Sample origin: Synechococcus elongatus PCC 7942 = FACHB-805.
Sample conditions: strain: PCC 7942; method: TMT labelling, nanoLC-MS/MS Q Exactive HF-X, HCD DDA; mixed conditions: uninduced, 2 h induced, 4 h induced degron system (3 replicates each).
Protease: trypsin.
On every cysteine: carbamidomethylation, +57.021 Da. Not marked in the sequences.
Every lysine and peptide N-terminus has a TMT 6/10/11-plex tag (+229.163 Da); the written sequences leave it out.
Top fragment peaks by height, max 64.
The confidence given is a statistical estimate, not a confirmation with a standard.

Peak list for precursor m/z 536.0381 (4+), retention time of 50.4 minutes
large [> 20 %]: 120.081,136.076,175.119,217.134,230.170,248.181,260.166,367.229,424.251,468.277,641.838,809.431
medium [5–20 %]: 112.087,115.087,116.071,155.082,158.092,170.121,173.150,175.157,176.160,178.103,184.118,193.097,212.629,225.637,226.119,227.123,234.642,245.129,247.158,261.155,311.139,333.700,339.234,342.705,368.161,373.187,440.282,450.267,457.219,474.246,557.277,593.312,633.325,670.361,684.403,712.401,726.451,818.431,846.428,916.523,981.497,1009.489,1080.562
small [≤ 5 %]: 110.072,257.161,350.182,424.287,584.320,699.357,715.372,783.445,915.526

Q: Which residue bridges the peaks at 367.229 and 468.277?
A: Spacing 101.048 -> threonine (T), residue mass 101.048.

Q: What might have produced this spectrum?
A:
1. HTPFFPGYRPQFYVR | 99%

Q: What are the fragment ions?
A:
  175.12 y1
  584.32 y4
  809.43 y6
  593.31 y9²⁺
  641.84 y10²⁺
  367.23 b1
  184.12 b1²⁺
  468.28 b2
  234.64 b2²⁺
  712.40 b4
  158.09 y1-NH3
  257.16 y2-NH3
  633.33 y10-NH3²⁺
  450.27 b2-H2O
  225.64 b2-H2O²⁺
  339.23 a1
  440.28 a2
  684.40 a4
  155.08 internal PG
  217.13 internal PF-CO
  226.12 internal PQ
  245.13 internal PF
  311.14 internal FY
  373.19 internal PQF
  474.25 internal PGYR
  699.36 internal PGYRPQ
  110.07 Imm-H
  112.09 Imm-R-NH3
  120.08 Imm-F
  136.08 Imm-Y
  230.17 intact tag

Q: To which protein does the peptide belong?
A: Elongation factor Tu (tuf, P33171), residues 330 to 344.